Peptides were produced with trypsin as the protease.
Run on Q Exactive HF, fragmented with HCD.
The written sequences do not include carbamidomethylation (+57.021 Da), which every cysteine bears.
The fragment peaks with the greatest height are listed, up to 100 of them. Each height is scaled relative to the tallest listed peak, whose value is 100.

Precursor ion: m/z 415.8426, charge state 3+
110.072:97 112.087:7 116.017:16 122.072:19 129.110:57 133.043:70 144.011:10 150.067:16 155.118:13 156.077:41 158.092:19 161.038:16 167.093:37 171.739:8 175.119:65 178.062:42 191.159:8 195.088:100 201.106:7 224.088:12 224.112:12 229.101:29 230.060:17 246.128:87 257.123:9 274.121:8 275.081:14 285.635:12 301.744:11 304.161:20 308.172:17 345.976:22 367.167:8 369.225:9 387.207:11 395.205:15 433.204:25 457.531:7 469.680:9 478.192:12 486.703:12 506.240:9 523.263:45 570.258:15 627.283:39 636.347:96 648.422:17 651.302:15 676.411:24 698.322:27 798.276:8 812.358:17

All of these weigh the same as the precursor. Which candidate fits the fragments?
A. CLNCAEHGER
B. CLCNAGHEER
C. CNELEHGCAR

B, that is, CLCNAGHEER.

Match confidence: 0.99
Interpreted peaks: 110.072 [imm(H)], 112.087 [imm(R-NH3)], 133.043 [a1], 158.092 [y1-NH3], 175.119 [y1], 246.128 [a2], 274.121 [b2], 285.635 [y4^2], 304.161 [y2], 433.204 [y3], 478.192 [y8-NH3^2], 486.703 [y8^2], 570.258 [y4], 627.283 [y5], 698.322 [y6], 812.358 [y7]